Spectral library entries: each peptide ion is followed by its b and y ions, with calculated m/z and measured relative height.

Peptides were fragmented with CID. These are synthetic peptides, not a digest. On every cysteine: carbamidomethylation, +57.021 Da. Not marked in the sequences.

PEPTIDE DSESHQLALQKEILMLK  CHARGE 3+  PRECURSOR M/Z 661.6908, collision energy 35
196.12 2 y3^2
203.07 10 b2
260.20 177 y2
309.21 4 y5^2
332.11 21 b3
391.24 69 y3
399.17 31 b7^2
419.14 28 b4
434.69 11 b8^2
437.78 93 y7^2
491.24 41 b9^2
501.80 25 y8^2
504.32 97 y4
555.26 19 b10^2
556.20 53 b5
558.35 107 y9^2
617.41 310 y5
619.31 69 b11^2
650.41 432 y11^2
683.83 174 b12^2
684.26 174 b6
714.44 192 y12^2
740.38 146 b13^2
746.45 427 y6
782.97 259 y13^2
796.92 143 b14^2
797.34 269 b7
826.48 554 y14^2
862.44 982 b15^2
868.38 305 b8
874.54 262 y7
891.00 303 y15^2
918.98 999 b16^2
934.52 51 y16^2
981.46 171 b9
1002.60 82 y8
1109.52 176 b10
1115.69 37 y9
1186.72 16 y10
1237.62 6 b11
1299.81 13 y11
1427.87 2 y12
1479.74 1 b13

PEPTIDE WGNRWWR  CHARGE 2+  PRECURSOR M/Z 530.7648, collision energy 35
175.12 379 y1
244.11 158 b2
352.19 67 y4^2
358.15 39 b3
361.20 261 y2
409.21 132 y5^2
437.73 228 y6^2
443.71 132 b6^2
514.25 999 b4
547.28 345 y3
700.33 181 b5
703.38 29 y4
817.42 22 y5
874.44 41 y6
886.41 634 b6

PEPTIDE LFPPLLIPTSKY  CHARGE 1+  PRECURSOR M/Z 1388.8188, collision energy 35
397.21 2 y3
455.27 6 b4
498.26 2 y4
568.35 19 b5
595.31 246 y5
681.43 81 b6
708.39 49 y6
794.52 289 b7
821.48 29 y7
891.57 11 b8
934.56 11 y8
992.62 14 b9
1031.61 26 y9
1079.65 40 b10
1128.67 999 y10
1207.74 69 b11
1275.73 15 y11

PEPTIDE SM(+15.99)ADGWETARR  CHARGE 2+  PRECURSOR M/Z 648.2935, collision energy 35
235.07 11 b2
306.11 4 b3
331.22 5 y2
402.26 5 y3
409.72 8 y6^2
421.14 22 b4
438.23 999 y7^2
478.16 10 b5
495.74 21 y8^2
503.30 68 y4
531.26 27 y9^2
604.78 23 y10^2
632.35 23 y5
664.24 7 b6
793.28 11 b7
818.43 7 y6
875.45 35 y7
894.33 1 b8
965.37 4 b9
990.48 4 y8
1061.51 13 y9
1121.47 31 b10

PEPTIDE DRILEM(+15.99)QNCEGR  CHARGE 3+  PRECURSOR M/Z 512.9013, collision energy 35
175.12 31 y1
181.10 3 y3^2
193.11 1 b3^2
232.14 227 y2
249.66 3 b4^2
361.18 341 y3
385.22 173 b3
498.30 816 b4
508.75 2 b8^2
520.20 197 y8^2
521.21 999 y4
576.74 54 y9^2
588.76 291 b9^2
627.35 737 b5
633.28 151 y10^2
635.26 632 y5
653.28 155 b10^2
681.79 28 b11^2
711.33 12 y11^2
763.32 255 y6
774.38 247 b6
902.44 107 b7
910.35 27 y7
1016.48 38 b8
1039.39 2 y8
1152.48 1 y9
1176.51 1 b9

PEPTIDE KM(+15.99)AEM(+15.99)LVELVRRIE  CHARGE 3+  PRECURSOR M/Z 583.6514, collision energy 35
174.09 3 b3^2
209.13 11 y3^2
261.14 118 y2
276.14 71 b2
287.18 68 y4^2
312.13 44 b5^2
347.17 12 b3
393.25 179 y6^2
417.25 58 y3
418.21 26 b7^2
476.22 48 b4
507.31 66 y8^2
539.27 146 b9^2
573.35 27 y4
588.80 13 b10^2
623.25 37 b5
637.37 110 y10^2
672.42 78 y5
736.34 79 b6
737.41 655 y12^2
785.50 25 y6
801.45 479 b13^2
810.93 999 y13^2
835.41 21 b7
914.54 9 y7
964.45 26 b8
1013.61 7 y8
1077.53 4 b9
1176.60 2 b10

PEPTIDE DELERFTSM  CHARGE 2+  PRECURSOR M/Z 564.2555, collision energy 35
237.09 555 y2
245.08 389 b2
321.16 3 y5^2
322.16 3 b5^2
338.14 124 y3
358.16 169 b3
442.22 274 y7^2
446.21 80 b7^2
485.21 150 y4
487.20 155 b4
489.73 298 b8^2
506.74 36 y8^2
641.31 310 y5
643.30 220 b5
770.35 409 y6
790.37 246 b6
883.43 482 y7
891.42 999 b7
978.45 537 b8
1012.48 1 y8

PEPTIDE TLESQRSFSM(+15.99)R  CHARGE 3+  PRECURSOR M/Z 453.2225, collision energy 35
175.12 12 y1
215.14 184 b2
278.63 4 y4^2
344.18 22 b3
358.19 16 b6^2
400.20 19 y6^2
401.71 12 b7^2
409.19 67 y3
431.21 32 b4
464.23 14 y7^2
475.24 24 b8^2
507.74 217 y8^2
518.76 3 b9^2
556.25 8 y4
559.27 9 b5
572.26 999 y9^2
592.27 6 b10^2
628.81 60 y10^2
643.29 13 y5
715.37 1 b6
799.39 1 y6
802.41 1 b7
1014.48 1 y8

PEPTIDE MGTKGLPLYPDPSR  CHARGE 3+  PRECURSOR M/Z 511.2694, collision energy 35
175.12 12 y1
180.11 4 y3^2
189.07 3 b2
209.61 1 b4^2
237.62 2 y4^2
238.12 1 b5^2
262.15 5 y2
286.15 738 y5^2
290.12 3 b3
294.66 4 b6^2
343.19 17 b7^2
359.20 180 y3
367.68 245 y6^2
399.73 63 b8^2
418.21 16 b4
424.22 10 y7^2
472.75 257 y8^2
474.23 91 y4
475.23 43 b5
529.29 6 y9^2
529.79 28 b10^2
557.80 7 y10^2
571.28 999 y5
587.30 56 b11^2
588.32 72 b6
635.83 19 b12^2
672.37 18 y12^2
679.34 9 b13^2
685.37 28 b7
700.88 91 y13^2
734.35 57 y6
798.45 211 b8
847.43 6 y7
944.48 5 y8
961.52 317 b9
1058.57 1 b10
1270.65 1 b12

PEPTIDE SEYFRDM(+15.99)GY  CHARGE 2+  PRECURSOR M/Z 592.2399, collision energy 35
182.08 46 y1
217.08 307 b2
239.10 126 y2
342.16 1 b5^2
380.15 194 b3
386.14 70 y3
399.67 1 b6^2
402.67 8 y6^2
473.19 51 b7^2
484.20 999 y7^2
501.16 98 y4
501.70 178 b8^2
527.21 67 b4
548.72 26 y8^2
657.27 295 y5
683.31 133 b5
798.34 91 b6
804.33 550 y6
945.38 245 b7
967.40 897 y7
1002.40 112 b8
1096.44 4 y8

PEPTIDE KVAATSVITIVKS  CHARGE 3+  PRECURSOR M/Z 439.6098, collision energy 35
167.11 1 y3^2
223.65 7 y4^2
228.17 26 b2
234.14 17 y2
236.15 2 b5^2
274.18 37 y5^2
279.67 6 b6^2
299.21 4 b3
329.20 88 b7^2
330.72 57 y6^2
333.21 70 y3
370.24 11 b4
380.25 12 y7^2
385.74 181 b8^2
446.30 34 y4
471.29 14 b5
474.29 3 y9^2
492.81 80 b10^2
542.34 191 b11^2
545.33 7 y11^2
547.34 123 y5
558.32 44 b6
606.39 999 b12^2
657.39 133 b7
660.43 41 y6
759.50 1 y7
770.48 34 b8
846.53 1 y8
871.52 7 b9
984.61 11 b10
1083.68 52 b11

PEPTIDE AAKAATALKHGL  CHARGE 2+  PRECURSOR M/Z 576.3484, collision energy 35
271.18 32 b3
293.17 3 b7^2
319.70 5 y6^2
326.18 166 y3
342.21 77 b4
370.23 15 y7^2
413.25 59 b5
441.26 16 y9^2
454.28 75 y4
482.29 72 b10^2
505.31 211 y10^2
510.80 230 b11^2
514.30 51 b6
540.83 99 y11^2
567.36 999 y5
585.34 23 b7
638.40 64 y6
698.42 96 b8
739.45 123 y7
810.48 139 y8
826.51 90 b9
881.52 138 y9
963.57 10 b10
1020.59 13 b11

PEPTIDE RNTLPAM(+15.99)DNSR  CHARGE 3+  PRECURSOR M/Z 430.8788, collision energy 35
136.08 2 b2^2
175.12 9 y1
186.60 9 b3^2
243.15 99 b4^2
246.11 4 y4^2
262.15 20 y2
271.15 29 b2
291.67 204 b5^2
319.63 170 y5^2
327.19 115 b6^2
355.15 5 y6^2
372.20 176 b3
376.19 45 y3
400.71 392 b7^2
403.68 999 y7^2
458.22 27 b8^2
460.22 19 y8^2
485.28 713 b4
491.22 294 y4
510.74 5 y9^2
515.24 19 b9^2
558.76 9 b10^2
567.76 5 y10^2
582.34 107 b5
638.26 202 y5
653.37 152 b6
709.29 52 y6
800.41 3 b7
806.35 203 y7
915.44 1 b8
1134.52 1 y10